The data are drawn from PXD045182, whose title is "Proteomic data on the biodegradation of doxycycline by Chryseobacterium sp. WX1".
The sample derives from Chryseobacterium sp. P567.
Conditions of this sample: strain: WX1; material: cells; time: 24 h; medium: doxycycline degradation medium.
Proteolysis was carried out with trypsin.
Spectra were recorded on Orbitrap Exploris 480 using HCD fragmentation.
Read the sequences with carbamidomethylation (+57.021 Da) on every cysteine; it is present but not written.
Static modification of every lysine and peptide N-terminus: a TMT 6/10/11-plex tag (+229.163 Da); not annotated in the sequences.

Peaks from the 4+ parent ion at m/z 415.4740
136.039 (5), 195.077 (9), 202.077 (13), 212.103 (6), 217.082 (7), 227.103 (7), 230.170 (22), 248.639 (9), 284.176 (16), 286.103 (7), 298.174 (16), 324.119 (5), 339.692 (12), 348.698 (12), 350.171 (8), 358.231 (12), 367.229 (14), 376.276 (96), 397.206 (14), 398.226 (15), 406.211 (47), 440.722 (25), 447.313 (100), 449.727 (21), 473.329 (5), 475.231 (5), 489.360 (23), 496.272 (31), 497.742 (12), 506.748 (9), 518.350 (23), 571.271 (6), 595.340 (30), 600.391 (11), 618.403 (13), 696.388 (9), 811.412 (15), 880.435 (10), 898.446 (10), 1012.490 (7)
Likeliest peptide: HEVTDSNEAAK (0.99)
PTMs: only the fixed ones; Formula: C64[13C]8H117N17[15N]2O25; Share of listed intensity explained: 78%; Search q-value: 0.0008; Order not shown by the fragments: none
Fragment annotation: int. TD (217.08), whole tag (230.17), b_2++ (248.64), b_3++ (298.17), b_4-H2O++ (339.69), b_4++ (348.70), b_1+ (367.23), y_1+ (376.28), b_5-H2O++ (397.21), b_5++ (406.21), b_6-H2O++ (440.72), y_2+ (447.31), b_6++ (449.73), b_2+ (496.27), b_7-H2O++ (497.74), b_7++ (506.75), y_3+ (518.35), b_8++ (571.27), b_3+ (595.34), b_4+ (696.39), b_5+ (811.41), b_6-H2O+ (880.44), b_6+ (898.45), b_7+ (1012.49)